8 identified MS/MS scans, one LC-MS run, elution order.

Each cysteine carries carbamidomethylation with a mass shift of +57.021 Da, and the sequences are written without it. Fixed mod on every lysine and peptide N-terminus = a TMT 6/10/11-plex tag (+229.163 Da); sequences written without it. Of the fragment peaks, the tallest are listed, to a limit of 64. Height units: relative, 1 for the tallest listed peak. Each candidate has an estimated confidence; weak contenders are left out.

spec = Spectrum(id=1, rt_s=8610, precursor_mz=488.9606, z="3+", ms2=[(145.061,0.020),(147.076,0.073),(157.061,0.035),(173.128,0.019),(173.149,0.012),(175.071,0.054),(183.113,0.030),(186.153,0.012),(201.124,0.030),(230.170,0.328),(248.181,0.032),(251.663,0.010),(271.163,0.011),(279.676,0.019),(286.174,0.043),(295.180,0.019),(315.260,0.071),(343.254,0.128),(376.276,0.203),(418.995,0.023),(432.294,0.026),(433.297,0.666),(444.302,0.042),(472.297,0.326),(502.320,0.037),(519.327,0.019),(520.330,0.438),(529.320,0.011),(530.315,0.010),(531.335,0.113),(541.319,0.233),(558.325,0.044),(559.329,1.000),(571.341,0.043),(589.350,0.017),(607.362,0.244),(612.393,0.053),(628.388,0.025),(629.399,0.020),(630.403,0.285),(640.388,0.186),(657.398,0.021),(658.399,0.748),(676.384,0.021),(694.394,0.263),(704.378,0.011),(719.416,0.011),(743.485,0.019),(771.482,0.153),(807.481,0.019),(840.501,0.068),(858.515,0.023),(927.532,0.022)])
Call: IESVLSSSGK
Confidence: 0.99
Modified residues: only the fixed ones; Calculated monoisotopic mass: 1463.8601 Da; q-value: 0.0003; Observed mass: 1463.860 Da; Residues whose order the peaks leave open: none
Assigned peaks: 376.28 [y1]; 433.30 [y2]; 520.33 [y3]; 607.36 [y4]; 694.39 [y5]; 807.48 [y6]; 343.25 [b1]; 472.30 [b2]; 559.33 [b3]; 658.40 [b4]; 771.48 [b5]; 858.52 [b6]; 502.32 [y3-H2O]; 251.66 [y3-H2O^2]; 589.35 [y4-H2O]; 295.18 [y4-H2O^2]; 676.38 [y5-H2O]; 541.32 [b3-H2O]; 640.39 [b4-H2O]; 840.50 [b6-H2O]; 927.53 [b7-H2O]; 315.26 [a1]; 444.30 [a2]; 531.34 [a3]; 630.40 [a4]; 743.49 [a5]; 145.06 [SG internal]; 147.08 [SS-CO internal]; 157.06 [SS-H2O internal]; 173.13 [LS-CO internal]; 175.07 [SS internal]; 183.11 [LS-H2O internal]; 201.12 [LS internal]; 230.17 [cleaved tag]

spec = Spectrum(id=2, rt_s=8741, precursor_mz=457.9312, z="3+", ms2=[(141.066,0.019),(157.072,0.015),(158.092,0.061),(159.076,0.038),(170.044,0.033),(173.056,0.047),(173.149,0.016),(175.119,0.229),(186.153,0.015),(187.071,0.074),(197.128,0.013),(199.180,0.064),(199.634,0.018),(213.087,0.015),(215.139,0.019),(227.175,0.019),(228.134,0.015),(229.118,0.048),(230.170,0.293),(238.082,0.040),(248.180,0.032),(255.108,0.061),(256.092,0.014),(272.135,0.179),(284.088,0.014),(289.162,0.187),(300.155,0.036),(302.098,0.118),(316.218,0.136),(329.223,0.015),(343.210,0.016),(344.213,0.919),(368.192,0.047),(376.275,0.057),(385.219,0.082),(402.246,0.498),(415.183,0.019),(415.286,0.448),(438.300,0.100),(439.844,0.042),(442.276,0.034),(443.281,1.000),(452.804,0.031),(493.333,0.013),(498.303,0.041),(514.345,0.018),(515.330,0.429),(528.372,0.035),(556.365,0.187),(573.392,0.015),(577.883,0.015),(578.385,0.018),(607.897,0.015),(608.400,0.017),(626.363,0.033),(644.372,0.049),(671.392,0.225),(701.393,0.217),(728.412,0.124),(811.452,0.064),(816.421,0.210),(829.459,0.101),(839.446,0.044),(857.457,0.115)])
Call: NVLDGELLNR
Confidence: 0.99
Modified residues: only the fixed ones; Calculated monoisotopic mass: 1370.7721 Da; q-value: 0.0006; Observed mass: 1370.772 Da; Residues whose order the peaks leave open: none
Assigned peaks: 175.12 [y1]; 289.16 [y2]; 402.25 [y3]; 515.33 [y4]; 644.37 [y5]; 701.39 [y6]; 816.42 [y7]; 344.21 [b1]; 443.28 [b2]; 556.37 [b3]; 671.39 [b4]; 728.41 [b5]; 857.46 [b6]; 158.09 [y1-NH3]; 272.14 [y2-NH3]; 385.22 [y3-NH3]; 498.30 [y4-NH3]; 626.36 [y5-H2O]; 839.45 [b6-H2O]; 316.22 [a1]; 415.29 [a2]; 528.37 [a3]; 829.46 [a6]; 159.08 [GE-CO internal]; 173.06 [DG internal]; 187.07 [GE internal]; 199.18 [LL-CO internal]; 227.18 [LL internal]; 228.13 [LN internal]; 229.12 [LD internal]; 284.09 [DGE-H2O internal]; 300.16 [GEL internal]; 302.10 [DGE internal]; 415.18 [LDGE internal]; 230.17 [cleaved tag]

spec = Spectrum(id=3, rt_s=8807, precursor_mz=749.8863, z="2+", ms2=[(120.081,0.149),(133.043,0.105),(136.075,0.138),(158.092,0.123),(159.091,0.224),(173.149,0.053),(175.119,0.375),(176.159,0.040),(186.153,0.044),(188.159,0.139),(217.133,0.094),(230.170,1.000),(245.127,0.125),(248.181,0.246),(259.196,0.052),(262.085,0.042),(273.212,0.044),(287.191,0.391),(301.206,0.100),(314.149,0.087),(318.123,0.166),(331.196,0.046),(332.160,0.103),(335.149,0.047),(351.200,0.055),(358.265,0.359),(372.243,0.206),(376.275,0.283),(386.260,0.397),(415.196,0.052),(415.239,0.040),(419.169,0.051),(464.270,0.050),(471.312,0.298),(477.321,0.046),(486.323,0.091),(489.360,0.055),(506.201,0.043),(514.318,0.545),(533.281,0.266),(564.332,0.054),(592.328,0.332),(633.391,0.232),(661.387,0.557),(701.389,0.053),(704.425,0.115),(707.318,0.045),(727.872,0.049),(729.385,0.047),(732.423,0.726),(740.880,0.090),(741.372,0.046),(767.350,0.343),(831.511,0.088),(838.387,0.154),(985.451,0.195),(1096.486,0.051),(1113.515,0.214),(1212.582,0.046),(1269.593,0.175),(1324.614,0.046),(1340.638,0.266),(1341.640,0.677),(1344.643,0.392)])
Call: GVQFAPFSTCR
Confidence: 0.99
Modified residues: only the fixed ones; Calculated monoisotopic mass: 1497.7601 Da; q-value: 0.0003; Observed mass: 1497.758 Da; Residues whose order the peaks leave open: P6-T9
Assigned peaks: 175.12 [y1]; 335.15 [y2]; 767.35 [y6]; 838.39 [y7]; 985.45 [y8]; 1113.52 [y9]; 1212.58 [y10]; 287.19 [b1]; 386.26 [b2]; 514.32 [b3]; 661.39 [b4]; 732.42 [b5]; 158.09 [y1-NH3]; 318.12 [y2-NH3]; 419.17 [y3-NH3]; 506.20 [y4-NH3]; 1096.49 [y9-NH3]; 259.20 [a1]; 358.27 [a2]; 486.32 [a3]; 633.39 [a4]; 704.43 [a5]; 740.88 [prec-H2O^2]; 741.37 [prec-NH3^2]; 217.13 [PF-CO internal]; 245.13 [PF internal]; 262.09 [TC internal]; 314.15 [PFS-H2O internal]; 332.16 [PFS internal]; 120.08 [imm F]; 133.04 [imm C(cam)]; 230.17 [cleaved tag]

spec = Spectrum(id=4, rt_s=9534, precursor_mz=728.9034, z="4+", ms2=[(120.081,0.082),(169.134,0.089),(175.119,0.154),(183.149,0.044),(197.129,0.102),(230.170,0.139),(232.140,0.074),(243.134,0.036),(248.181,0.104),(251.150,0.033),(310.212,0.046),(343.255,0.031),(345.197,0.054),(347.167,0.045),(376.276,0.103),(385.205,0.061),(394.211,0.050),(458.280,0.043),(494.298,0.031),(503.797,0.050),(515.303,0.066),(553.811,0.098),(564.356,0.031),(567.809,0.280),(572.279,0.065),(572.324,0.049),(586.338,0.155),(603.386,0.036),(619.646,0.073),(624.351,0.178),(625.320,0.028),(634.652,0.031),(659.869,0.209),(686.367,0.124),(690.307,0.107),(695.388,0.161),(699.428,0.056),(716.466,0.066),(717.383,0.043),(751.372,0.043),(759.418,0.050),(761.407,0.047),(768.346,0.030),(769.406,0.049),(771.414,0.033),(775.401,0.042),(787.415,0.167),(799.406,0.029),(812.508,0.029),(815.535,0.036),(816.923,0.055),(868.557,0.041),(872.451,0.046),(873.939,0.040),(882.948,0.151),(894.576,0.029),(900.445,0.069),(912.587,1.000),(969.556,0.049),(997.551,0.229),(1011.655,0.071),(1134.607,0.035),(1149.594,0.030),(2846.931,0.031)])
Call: DGLGNTPLHLAACTNHVPVITTLLR
Confidence: 0.98
Modified residues: only the fixed ones; Calculated monoisotopic mass: 2911.5905 Da; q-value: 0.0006; Observed mass: 2911.584 Da; Residues whose order the peaks leave open: G2-L3, P7-L8, T14-N15, T21-L24
Assigned peaks: 175.12 [y1]; 603.39 [y5]; 716.47 [y6]; 815.54 [y7]; 912.59 [y8]; 1011.66 [y9]; 345.20 [b1]; 515.30 [b3]; 572.32 [b4]; 686.37 [b5]; 787.42 [b6]; 997.55 [b8]; 1134.61 [b9]; 567.81 [b9^2]; 624.35 [b10^2]; 659.87 [b11^2]; 695.39 [b12^2]; 775.40 [b13^2]; 882.95 [b15^2]; 634.65 [b16^3]; 894.58 [y8-H2O]; 769.41 [b6-H2O]; 816.92 [b14-H2O^2]; 873.94 [b15-H2O^2]; 759.42 [a6]; 969.56 [a8]; 169.13 [VP-CO internal]; 197.13 [VP internal]; 251.15 [LH internal]; 310.21 [PVI internal]; 230.17 [cleaved tag]

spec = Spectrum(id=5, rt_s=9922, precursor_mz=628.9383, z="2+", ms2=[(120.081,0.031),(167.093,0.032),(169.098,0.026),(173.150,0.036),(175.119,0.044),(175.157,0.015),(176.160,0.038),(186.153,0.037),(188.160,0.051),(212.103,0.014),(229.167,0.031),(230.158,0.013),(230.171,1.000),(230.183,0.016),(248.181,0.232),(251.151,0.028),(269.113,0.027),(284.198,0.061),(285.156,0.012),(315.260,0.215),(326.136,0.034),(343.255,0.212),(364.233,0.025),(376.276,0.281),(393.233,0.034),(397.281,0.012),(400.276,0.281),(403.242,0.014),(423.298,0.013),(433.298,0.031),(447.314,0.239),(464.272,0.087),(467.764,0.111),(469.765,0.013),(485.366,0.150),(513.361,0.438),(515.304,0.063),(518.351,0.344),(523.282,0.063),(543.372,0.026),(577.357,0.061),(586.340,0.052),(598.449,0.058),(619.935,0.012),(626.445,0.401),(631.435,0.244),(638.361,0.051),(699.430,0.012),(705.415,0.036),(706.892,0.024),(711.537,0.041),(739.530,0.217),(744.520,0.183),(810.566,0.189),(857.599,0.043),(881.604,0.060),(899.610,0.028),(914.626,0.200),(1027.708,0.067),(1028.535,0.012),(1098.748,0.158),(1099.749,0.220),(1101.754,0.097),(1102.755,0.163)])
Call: IGLLLAAK
Confidence: 0.99
Modified residues: only the fixed ones; Calculated monoisotopic mass: 1255.8633 Da; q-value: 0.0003; Observed mass: 1255.862 Da; Residues whose order the peaks leave open: none
Assigned peaks: 376.28 [y1]; 447.31 [y2]; 518.35 [y3]; 631.44 [y4]; 744.52 [y5]; 857.60 [y6]; 914.63 [y7]; 343.26 [b1]; 400.28 [b2]; 513.36 [b3]; 626.45 [b4]; 739.53 [b5]; 810.57 [b6]; 881.60 [b7]; 315.26 [a1]; 485.37 [a3]; 598.45 [a4]; 711.54 [a5]; 619.94 [prec-H2O^2]; 284.20 [GLL internal]; 397.28 [GLLL internal]; 230.17 [cleaved tag]

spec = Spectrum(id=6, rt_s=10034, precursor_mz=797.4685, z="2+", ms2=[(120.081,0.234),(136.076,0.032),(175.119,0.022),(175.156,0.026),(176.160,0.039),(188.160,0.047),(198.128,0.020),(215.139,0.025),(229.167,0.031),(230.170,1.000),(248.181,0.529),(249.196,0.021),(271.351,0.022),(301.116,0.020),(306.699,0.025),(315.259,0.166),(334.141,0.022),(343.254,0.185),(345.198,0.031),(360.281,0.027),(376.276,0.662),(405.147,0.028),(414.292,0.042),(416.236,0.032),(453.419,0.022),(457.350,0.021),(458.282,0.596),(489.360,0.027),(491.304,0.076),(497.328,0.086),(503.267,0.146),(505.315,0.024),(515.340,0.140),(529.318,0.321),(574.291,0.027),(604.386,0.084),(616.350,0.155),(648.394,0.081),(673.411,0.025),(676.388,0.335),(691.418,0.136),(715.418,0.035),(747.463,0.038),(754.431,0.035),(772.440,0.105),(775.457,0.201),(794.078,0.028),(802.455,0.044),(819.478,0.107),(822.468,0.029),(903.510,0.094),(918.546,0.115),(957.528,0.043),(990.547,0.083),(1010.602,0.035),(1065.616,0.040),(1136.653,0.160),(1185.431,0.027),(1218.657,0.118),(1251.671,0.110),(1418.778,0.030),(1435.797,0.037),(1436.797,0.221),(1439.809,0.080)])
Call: IDAFVQSLDK
Confidence: 0.99
Modified residues: only the fixed ones; Calculated monoisotopic mass: 1592.9180 Da; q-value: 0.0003; Observed mass: 1592.922 Da; Residues whose order the peaks leave open: none
Assigned peaks: 376.28 [y1]; 491.30 [y2]; 604.39 [y3]; 691.42 [y4]; 819.48 [y5]; 918.55 [y6]; 1065.62 [y7]; 1136.65 [y8]; 1251.67 [y9]; 343.25 [b1]; 458.28 [b2]; 529.32 [b3]; 676.39 [b4]; 775.46 [b5]; 903.51 [b6]; 990.55 [b7]; 1218.66 [b9]; 673.41 [y4-H2O]; 802.46 [y5-NH3]; 315.26 [a1]; 648.39 [a4]; 747.46 [a5]; 334.14 [DAF internal]; 120.08 [imm F]; 230.17 [cleaved tag]

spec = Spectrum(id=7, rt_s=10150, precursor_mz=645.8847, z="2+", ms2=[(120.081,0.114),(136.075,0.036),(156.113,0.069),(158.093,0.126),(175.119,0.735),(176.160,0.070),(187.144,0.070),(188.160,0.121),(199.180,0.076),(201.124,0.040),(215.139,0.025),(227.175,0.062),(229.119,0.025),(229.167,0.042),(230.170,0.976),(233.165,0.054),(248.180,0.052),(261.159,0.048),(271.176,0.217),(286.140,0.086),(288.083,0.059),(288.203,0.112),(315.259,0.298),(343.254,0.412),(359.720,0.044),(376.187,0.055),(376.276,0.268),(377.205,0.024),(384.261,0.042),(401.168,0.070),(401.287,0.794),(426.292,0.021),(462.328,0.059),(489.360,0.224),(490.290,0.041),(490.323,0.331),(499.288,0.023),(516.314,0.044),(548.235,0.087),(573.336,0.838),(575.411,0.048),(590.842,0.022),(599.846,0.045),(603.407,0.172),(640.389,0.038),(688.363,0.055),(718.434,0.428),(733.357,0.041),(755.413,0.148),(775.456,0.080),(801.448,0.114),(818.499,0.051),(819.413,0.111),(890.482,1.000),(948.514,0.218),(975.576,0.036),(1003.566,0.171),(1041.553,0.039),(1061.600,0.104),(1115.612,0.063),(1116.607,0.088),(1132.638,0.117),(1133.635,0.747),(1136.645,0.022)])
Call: LFLDGDILR
Confidence: 0.99
Modified residues: only the fixed ones; Calculated monoisotopic mass: 1289.7546 Da; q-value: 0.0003; Observed mass: 1289.755 Da; Residues whose order the peaks leave open: none
Assigned peaks: 175.12 [y1]; 288.20 [y2]; 401.29 [y3]; 516.31 [y4]; 573.34 [y5]; 688.36 [y6]; 801.45 [y7]; 948.51 [y8]; 343.25 [b1]; 490.32 [b2]; 603.41 [b3]; 718.43 [b4]; 775.46 [b5]; 890.48 [b6]; 1003.57 [b7]; 158.09 [y1-NH3]; 271.18 [y2-NH3]; 384.26 [y3-NH3]; 499.29 [y4-NH3]; 315.26 [a1]; 462.33 [a2]; 575.41 [a3]; 975.58 [a7]; 199.18 [IL-CO internal]; 201.12 [LD-CO internal]; 227.18 [IL internal]; 229.12 [LD internal]; 233.17 [FL-CO internal]; 261.16 [FL internal]; 286.14 [LDG internal]; 288.08 [DGD internal]; 376.19 [FLD internal]; 401.17 [LDGD internal]; 120.08 [imm F]; 230.17 [cleaved tag]

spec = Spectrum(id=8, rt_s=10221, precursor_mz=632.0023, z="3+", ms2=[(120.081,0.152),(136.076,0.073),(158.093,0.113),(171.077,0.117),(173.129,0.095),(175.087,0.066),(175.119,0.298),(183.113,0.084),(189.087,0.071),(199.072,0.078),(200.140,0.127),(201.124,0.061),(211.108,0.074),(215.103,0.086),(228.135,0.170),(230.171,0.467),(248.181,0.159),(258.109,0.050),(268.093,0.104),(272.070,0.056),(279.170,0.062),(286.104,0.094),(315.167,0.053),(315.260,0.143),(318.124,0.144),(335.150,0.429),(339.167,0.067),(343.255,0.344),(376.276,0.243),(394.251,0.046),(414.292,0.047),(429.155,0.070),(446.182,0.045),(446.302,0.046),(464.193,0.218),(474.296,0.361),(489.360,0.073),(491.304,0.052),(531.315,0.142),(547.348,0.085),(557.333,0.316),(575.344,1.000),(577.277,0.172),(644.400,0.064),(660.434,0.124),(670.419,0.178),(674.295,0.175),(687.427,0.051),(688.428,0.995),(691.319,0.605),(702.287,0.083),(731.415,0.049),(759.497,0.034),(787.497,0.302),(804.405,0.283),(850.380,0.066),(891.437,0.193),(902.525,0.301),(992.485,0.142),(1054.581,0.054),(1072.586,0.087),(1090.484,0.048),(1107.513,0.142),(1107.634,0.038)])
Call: LMTLVDTSINIECR
Confidence: 0.99
Modified residues: only the fixed ones; Calculated monoisotopic mass: 1892.9903 Da; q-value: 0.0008; Observed mass: 1892.985 Da; Residues whose order the peaks leave open: none
Assigned peaks: 175.12 [y1]; 335.15 [y2]; 464.19 [y3]; 577.28 [y4]; 691.32 [y5]; 804.41 [y6]; 891.44 [y7]; 992.49 [y8]; 1107.51 [y9]; 343.26 [b1]; 474.30 [b2]; 575.34 [b3]; 688.43 [b4]; 787.50 [b5]; 902.53 [b6]; 158.09 [y1-NH3]; 318.12 [y2-NH3]; 446.18 [y3-H2O]; 674.30 [y5-NH3]; 1090.48 [y9-NH3]; 557.33 [b3-H2O]; 670.42 [b4-H2O]; 1072.59 [b8-H2O]; 315.26 [a1]; 446.30 [a2]; 547.35 [a3]; 660.43 [a4]; 759.50 [a5]; 171.08 [TS-H2O internal]; 173.13 [SI-CO internal]; 183.11 [SI-H2O internal]; 189.09 [TS internal]; 200.14 [IN-CO internal]; 201.12 [SI internal]; 215.10 [VD internal]; 228.14 [IN internal]; 315.17 [SIN internal]; 230.17 [cleaved tag]

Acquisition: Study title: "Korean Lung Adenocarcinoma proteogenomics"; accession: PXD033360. This one is from Homo sapiens. Conditions of this sample: material: lung tissue; clinical group: never-smoker lung adenocarcinoma without EGFR or ALK alteration; extract: tryptic peptides, high-pH reversed-phase fraction, global proteome; fraction: 15. Proteins were subjected to digestion with trypsin. Note that the data were acquired on Q Exactive with HCD fragmentation.